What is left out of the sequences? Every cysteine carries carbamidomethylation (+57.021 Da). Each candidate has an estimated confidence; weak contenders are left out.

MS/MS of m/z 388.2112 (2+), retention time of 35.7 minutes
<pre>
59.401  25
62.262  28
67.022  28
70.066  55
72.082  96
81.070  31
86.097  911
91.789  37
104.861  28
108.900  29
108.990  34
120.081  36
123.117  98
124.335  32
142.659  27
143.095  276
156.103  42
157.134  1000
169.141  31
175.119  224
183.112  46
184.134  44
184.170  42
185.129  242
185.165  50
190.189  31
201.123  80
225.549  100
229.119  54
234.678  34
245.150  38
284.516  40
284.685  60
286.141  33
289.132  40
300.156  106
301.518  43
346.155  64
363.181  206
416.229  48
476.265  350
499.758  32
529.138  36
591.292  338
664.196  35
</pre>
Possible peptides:
1. ALDLGMR (confidence 85%)
Modified residues: none
Intensity explained: 69%
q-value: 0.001
Precursor neutral mass: 774.408 Da
Order taken from the database: A1-L2, G5-M6
Fragment annotation:
<pre>
59.401  25 none
62.262  28 none
67.022  28 none
70.066  55 none
72.082  96 none
81.070  31 none
86.097  911 Imm-L/I
91.789  37 none
104.861  28 none
108.900  29 none
108.990  34 none
120.081  36 none
123.117  98 none
124.335  32 none
142.659  27 none
143.095  276 none
156.103  42 none
157.134  1000 a2
169.141  31 none
175.119  224 y1
183.112  46 none
184.134  44 none
184.170  42 none
185.129  242 b2
185.165  50 none
190.189  31 none
201.123  80 int. LD-CO
225.549  100 none
229.119  54 int. LD
234.678  34 none
245.150  38 none
284.516  40 none
284.685  60 none
286.141  33 int. DLG
289.132  40 y2-NH3
300.156  106 b3
301.518  43 none
346.155  64 y3-NH3
363.181  206 y3
416.229  48 none
476.265  350 y4
499.758  32 none
529.138  36 none
591.292  338 y5
664.196  35 none
</pre>

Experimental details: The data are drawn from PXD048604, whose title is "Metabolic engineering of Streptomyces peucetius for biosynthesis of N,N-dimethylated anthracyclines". The sample material stems from Streptomyces peucetius subsp. caesius. The enzyme used for digestion was trypsin. Fragment spectra were generated by HCD and measured on Q Exactive HF.